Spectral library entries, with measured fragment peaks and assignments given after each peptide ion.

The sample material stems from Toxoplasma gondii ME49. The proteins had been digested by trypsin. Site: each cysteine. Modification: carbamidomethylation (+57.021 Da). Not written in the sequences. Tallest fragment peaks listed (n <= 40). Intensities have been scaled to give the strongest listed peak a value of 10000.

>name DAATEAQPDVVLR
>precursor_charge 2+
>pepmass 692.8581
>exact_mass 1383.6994
m=159.0829 h=1179
m=175.1169 h=1405 y1
m=187.0801 h=3354
m=213.0915 h=992
m=231.0980 h=1383 int TE
m=258.1129 h=1848
m=260.1451 h=1026
m=284.1240 h=901
m=288.1413 h=916
m=341.1450 h=1300 b4-H2O
m=430.1834 h=1365
m=486.3135 h=1143
m=488.1990 h=1255 b5
m=541.2250 h=1134 b6-H2O
m=559.2360 h=1373 b6
m=560.0298 h=1388
m=560.2922 h=889
m=577.2589 h=1249
m=585.1241 h=1086
m=605.6679 h=898
m=614.0074 h=958
m=638.6813 h=1566
m=641.3600 h=1301
m=645.8394 h=929
m=651.6107 h=965
m=669.2830 h=993 b7-H2O
m=674.7575 h=1141
m=677.5652 h=1345
m=683.8362 h=1643
m=698.4190 h=10000 y6
m=809.3867 h=1063
m=826.4890 h=3618
m=839.3420 h=1136
m=897.5150 h=5156 y8
m=912.4610 h=1154
m=961.4670 h=928
m=1026.5590 h=2983 y9
m=1096.5380 h=913
m=1097.5439 h=992
m=1127.6050 h=1937 y10
//
Est. probability: 0.99

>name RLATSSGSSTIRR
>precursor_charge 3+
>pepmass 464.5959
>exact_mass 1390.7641
m=151.1230 h=3606
m=175.1176 h=3501 y1
m=209.1380 h=1223
m=237.1328 h=1126
m=314.1831 h=6880
m=341.2300 h=916 b3
m=432.7126 h=662
m=437.7221 h=701
m=442.2810 h=712 b4
m=444.2840 h=1309
m=444.9130 h=2482
m=445.5975 h=2107
m=446.8345 h=1237
m=447.2488 h=968
m=449.6050 h=1720
m=449.9123 h=3167
m=450.2530 h=1533
m=450.6021 h=892
m=452.5699 h=684
m=452.9266 h=1136
m=454.5940 h=2035
m=455.7363 h=9497
m=456.2521 h=2837
m=458.5914 h=4863 precursor-H2O^3+
m=458.9261 h=10000 precursor-NH3^3+
m=459.6036 h=1201
m=528.3270 h=828 y4-NH3
m=529.3100 h=1129 b5
m=552.2581 h=842
m=561.7970 h=1686 y11^2+
m=609.3323 h=3550 b12^2+
m=615.3580 h=1262 y5-NH3
m=618.3390 h=4656 y12^2+
m=623.3488 h=969
m=646.3038 h=802
m=656.3260 h=901
m=666.8665 h=2756
m=673.3668 h=1627 b7
m=674.3455 h=730
m=759.4130 h=744 y7-NH3
//
Est. probability: 0.99